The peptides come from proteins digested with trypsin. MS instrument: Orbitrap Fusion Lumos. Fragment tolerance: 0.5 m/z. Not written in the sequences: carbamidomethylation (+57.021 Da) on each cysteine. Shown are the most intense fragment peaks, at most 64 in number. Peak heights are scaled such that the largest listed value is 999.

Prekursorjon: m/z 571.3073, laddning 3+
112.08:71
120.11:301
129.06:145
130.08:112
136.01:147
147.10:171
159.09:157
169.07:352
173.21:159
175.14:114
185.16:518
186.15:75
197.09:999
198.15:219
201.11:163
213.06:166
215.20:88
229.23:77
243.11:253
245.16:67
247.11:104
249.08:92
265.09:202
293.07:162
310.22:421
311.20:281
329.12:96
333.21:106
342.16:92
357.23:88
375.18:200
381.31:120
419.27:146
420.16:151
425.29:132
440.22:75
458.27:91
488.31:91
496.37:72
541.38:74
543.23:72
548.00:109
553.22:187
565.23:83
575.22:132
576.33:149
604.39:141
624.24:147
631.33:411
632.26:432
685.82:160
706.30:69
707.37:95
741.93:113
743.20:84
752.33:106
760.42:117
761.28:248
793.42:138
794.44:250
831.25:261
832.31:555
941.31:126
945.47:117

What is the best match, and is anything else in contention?
* VLEYLNDLKQYWK (prob. 99%)

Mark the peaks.
y1-H2O: 129.06
imm. Y: 136.01
y1: 147.10
imm. W: 159.09
a2: 185.16
b2: 213.06
y2: 333.21
b3: 342.16
y3: 496.37
y8++: 548.00
y9++: 604.39
y4: 624.24
y10++: 685.82
y5: 752.33

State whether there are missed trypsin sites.
Yes; the enzyme missed 1, after K9.

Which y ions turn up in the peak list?
y1, y2, y3, y4, y5, y8, y9 and y10.

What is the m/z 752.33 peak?
The peak at m/z 752.33 is the ion y5, which here means the last 5 residues (KQYWK), charge 1+.

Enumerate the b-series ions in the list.
b2 and b3.